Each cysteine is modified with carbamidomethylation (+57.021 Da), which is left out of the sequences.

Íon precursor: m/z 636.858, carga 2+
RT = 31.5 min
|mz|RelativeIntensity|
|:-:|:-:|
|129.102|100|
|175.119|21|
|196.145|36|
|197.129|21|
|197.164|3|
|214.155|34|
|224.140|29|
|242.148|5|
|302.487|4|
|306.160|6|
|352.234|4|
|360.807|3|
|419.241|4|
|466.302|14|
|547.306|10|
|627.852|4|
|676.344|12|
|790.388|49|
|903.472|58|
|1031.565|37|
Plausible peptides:
1. QLKLNEQIMR | near certain, 99%
Mods: none
Elemental formula: C54H97N17O16S
Calculated monoisotopic mass: 1271.7020 Da
Matched intensity: 63%
Bond coverage: 8 of 9
Measured neutral mass: 1271.701 Da
Peak annotations: 175.12 -> y1, 306.16 -> y2, 419.24 -> y3, 547.31 -> y4, 676.34 -> y5, 790.39 -> y6, 903.47 -> y7, 1031.57 -> y8, 242.15 -> b2, 224.14 -> b2-H2O, 352.23 -> b3-H2O, 466.30 -> b4-NH3, 214.16 -> a2, 627.85 -> precursor-H2O 2+

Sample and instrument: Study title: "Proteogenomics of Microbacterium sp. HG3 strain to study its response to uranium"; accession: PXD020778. The sample under study is from Microbacterium sp. The sample: strain: HG3. Digest: trypsin. The mass spectrometer used for acquisition was Q Exactive HF.